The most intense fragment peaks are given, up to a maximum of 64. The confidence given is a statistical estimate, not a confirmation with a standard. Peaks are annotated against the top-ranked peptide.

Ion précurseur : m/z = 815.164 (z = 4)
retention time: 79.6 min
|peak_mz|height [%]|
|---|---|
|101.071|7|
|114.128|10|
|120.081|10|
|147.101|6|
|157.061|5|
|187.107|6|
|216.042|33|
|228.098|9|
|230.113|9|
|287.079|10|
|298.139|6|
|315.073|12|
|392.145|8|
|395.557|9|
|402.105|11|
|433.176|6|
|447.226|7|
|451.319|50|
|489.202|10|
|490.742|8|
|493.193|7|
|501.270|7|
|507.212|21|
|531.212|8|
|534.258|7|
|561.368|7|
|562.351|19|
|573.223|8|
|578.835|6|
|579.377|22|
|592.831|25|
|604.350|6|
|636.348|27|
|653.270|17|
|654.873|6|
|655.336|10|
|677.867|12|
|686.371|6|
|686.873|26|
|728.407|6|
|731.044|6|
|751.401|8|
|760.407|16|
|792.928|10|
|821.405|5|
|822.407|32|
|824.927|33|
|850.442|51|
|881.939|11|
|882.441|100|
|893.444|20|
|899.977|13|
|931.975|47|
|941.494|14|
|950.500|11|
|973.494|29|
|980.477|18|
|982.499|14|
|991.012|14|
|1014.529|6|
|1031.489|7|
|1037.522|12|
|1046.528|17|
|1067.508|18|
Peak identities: 451.319 -> y1 | 579.377 -> y2 | 822.407 -> y3 | 893.444 -> y4 | 447.226 -> y4++ | 980.477 -> y5 | 490.742 -> y5++ | 1067.508 -> y6 | 534.258 -> y6++ | 592.831 -> b5++ | 636.348 -> b6++ | 686.873 -> b7++ | 760.407 -> b8++ | 824.927 -> b9++ | 882.441 -> b10++ | 931.975 -> b11++ | 982.499 -> b12++ | 1046.528 -> b13++ | 561.368 -> y2-H2O | 562.351 -> y2-NH3 | 677.867 -> b7-H2O++ | 751.401 -> b8-H2O++ | 973.494 -> b12-H2O++ | 1037.522 -> b13-H2O++ | 187.107 -> internal VS | 230.113 -> internal TQ | 287.079 -> internal AY[Phospho]-CO | 315.073 -> internal AY[Phospho] | 392.145 -> internal FED | 402.105 -> internal SAY[Phospho] | 493.193 -> internal TFED | 101.071 -> immonium Q | 120.081 -> immonium F | 216.042 -> immonium Y(ph)
Plausible peptides: {"[TMTpro]-M[Oxidation]DK[TMTpro]NASTFEDVTQVSSAY[Phospho]QK[TMTpro]": "99%"}
Modifications: a TMTpro tag on the N-terminus, oxidation on M1, a TMTpro tag on K3, phosphorylation on Y18 and a TMTpro tag on K20 | Molecular formula: C119[13C]21H225N28[15N]6O49PS | Bonds covered: 15 of 19 | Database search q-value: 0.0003 | Species: Homo sapiens | Precursor neutral mass: 3256.627 Da

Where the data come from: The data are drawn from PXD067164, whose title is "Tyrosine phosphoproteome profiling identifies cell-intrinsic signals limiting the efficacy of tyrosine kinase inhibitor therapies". Species: Homo sapiens. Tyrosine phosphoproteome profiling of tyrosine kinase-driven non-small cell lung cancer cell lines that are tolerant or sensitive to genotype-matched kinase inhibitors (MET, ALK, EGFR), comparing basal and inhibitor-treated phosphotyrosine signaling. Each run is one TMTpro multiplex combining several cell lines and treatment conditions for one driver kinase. Sample conditions: material: cultured cancer cells; medium: RPMI-1640 with 10% FBS; extract: phosphotyrosine peptide immunoprecipitation then Fe-NTA enrichment. Proteins were subjected to digestion with trypsin. The instrument in this experiment was Orbitrap Exploris 480; ions were fragmented by HCD.